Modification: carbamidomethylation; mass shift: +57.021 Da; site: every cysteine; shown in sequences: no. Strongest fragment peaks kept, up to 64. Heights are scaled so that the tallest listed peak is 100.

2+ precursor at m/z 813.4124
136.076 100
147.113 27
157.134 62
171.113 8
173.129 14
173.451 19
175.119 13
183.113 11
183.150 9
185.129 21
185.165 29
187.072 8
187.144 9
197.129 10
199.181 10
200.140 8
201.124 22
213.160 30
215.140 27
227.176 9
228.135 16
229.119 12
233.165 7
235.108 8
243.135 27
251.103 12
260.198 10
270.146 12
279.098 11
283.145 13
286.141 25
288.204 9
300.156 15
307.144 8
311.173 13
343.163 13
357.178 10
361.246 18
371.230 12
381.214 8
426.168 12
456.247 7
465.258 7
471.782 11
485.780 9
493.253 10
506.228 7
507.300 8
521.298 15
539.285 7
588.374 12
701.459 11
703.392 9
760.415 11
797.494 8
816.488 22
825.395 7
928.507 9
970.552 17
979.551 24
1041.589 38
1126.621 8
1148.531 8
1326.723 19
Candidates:
- IVIEGNSSGSMGIYAK - about even, 60%
Ions assigned: 147.113: y1+ | 381.214: y3+ | 213.160: b2+ | 200.140: y2-H2O+ | 201.124: y2-NH3+ | 185.165: a2+ | 300.156: int. IEG | 136.076: immonium Y

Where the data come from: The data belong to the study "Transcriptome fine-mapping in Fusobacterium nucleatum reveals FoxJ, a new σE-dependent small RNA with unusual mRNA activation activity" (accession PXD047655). Organism of origin: Fusobacterium nucleatum subsp. nucleatum ATCC 23726. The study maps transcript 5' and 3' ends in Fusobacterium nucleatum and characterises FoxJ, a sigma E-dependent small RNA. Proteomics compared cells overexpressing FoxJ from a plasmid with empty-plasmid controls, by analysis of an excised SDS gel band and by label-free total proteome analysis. Sample details: strain: ATCC 23726; material: cells; genome: NZ_CP028109.1. Proteins were cut into peptides with trypsin. Note that the data were acquired on Orbitrap Fusion with HCD fragmentation.